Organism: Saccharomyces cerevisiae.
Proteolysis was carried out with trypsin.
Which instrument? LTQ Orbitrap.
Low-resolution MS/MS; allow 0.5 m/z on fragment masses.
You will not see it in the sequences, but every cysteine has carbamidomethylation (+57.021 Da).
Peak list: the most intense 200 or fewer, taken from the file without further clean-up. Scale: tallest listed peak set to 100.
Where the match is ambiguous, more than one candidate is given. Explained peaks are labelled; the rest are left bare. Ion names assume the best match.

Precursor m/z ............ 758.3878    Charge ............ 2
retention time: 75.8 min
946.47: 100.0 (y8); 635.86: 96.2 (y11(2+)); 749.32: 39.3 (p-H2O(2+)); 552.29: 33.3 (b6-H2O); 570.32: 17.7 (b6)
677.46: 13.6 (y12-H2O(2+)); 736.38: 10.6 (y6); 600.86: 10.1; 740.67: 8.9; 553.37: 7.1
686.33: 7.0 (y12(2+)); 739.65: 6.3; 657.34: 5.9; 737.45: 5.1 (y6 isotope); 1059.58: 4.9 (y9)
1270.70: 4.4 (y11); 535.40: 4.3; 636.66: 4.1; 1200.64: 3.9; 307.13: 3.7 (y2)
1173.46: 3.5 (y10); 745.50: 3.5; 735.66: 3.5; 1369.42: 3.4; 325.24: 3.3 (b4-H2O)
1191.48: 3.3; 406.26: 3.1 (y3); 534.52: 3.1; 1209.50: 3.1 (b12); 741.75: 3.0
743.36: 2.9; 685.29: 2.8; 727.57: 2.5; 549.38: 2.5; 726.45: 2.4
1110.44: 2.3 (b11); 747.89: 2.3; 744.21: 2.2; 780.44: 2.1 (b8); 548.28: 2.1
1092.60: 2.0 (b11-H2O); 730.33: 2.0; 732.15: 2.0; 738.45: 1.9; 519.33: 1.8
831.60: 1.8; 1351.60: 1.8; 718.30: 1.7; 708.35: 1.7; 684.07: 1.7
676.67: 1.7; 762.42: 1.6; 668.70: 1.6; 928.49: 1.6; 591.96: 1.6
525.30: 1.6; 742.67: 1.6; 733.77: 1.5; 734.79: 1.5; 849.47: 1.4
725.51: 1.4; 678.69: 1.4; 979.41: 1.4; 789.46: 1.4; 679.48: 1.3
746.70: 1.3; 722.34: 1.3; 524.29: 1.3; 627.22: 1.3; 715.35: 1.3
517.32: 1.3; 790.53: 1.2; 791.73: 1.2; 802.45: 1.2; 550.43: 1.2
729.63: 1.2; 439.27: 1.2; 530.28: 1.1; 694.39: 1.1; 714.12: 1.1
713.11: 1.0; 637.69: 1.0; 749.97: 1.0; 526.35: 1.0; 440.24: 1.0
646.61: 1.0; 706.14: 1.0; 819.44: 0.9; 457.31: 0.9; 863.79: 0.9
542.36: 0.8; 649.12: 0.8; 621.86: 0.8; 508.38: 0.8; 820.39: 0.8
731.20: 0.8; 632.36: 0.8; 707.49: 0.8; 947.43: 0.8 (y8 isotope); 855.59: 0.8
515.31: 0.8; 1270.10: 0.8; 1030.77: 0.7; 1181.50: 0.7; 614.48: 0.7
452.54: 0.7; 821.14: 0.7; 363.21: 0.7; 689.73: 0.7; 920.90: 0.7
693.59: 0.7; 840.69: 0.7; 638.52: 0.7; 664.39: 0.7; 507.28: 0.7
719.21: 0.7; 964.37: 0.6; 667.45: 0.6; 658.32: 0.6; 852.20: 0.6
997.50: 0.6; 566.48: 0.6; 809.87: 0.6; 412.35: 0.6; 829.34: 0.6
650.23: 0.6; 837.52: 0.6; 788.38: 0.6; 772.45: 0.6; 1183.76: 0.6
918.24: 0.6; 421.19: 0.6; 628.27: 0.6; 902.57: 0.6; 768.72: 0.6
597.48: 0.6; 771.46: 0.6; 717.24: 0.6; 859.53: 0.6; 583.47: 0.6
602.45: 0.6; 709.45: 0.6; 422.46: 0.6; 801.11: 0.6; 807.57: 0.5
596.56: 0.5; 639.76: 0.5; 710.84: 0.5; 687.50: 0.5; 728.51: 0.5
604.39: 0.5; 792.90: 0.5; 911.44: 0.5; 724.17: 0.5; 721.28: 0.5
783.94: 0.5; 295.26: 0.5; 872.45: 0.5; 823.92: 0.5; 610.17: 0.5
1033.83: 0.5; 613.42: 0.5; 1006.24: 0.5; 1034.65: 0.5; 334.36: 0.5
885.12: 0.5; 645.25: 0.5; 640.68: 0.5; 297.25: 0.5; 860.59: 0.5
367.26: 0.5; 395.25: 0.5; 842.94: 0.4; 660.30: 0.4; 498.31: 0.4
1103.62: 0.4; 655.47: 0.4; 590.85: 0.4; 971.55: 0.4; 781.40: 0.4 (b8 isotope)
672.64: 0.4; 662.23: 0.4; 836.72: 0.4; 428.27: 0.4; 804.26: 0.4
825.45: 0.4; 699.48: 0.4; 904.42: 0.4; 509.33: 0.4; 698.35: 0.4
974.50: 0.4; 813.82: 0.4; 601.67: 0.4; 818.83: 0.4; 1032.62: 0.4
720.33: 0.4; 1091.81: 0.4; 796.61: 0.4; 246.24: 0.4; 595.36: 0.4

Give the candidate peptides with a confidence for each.
SGTPNIPIGCIVCK (prob. 99%)